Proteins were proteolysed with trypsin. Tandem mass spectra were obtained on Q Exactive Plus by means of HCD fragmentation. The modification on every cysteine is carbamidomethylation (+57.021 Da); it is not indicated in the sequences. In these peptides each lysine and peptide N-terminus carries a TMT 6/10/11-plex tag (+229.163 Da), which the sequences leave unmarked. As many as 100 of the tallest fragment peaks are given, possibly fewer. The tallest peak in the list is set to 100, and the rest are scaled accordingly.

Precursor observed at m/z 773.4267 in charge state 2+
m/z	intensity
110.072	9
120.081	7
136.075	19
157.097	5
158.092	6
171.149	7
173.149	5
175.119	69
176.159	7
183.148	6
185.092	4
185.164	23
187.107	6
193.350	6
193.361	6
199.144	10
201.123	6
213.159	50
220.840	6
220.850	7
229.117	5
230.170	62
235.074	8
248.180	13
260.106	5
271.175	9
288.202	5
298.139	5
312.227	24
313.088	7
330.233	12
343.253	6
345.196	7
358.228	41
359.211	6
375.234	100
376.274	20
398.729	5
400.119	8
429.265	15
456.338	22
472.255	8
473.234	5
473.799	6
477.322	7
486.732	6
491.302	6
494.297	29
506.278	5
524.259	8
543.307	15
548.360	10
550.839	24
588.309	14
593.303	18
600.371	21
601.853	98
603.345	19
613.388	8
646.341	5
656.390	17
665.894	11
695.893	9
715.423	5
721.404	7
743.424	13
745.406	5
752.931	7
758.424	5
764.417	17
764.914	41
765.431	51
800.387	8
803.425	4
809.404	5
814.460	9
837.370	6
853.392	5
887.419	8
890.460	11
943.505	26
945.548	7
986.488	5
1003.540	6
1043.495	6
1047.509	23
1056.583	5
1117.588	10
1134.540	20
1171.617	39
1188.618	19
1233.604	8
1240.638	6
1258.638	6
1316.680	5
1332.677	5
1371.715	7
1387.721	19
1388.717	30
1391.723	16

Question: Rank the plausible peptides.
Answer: QANLSAELDSIR
Certainty: 99%

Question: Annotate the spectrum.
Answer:
mz,ion
158.092,y1-NH3
175.119,y1
230.170,whole tag
271.175,y2-NH3
288.202,y2
330.233,a1
358.228,b1
375.234,y3
429.265,b2
472.255,y4-H2O
473.234,y4-NH3
543.307,b3
603.345,y5
656.390,b4
743.424,b5
764.417,prec-H2O²⁺
764.914,prec-NH3²⁺
803.425,y7
814.460,b6
890.460,y8
943.505,b7
1003.540,y9
1056.583,b8
1117.588,y10
1171.617,b9
1188.618,y11
1240.638,b10-H2O
1258.638,b10
1371.715,b11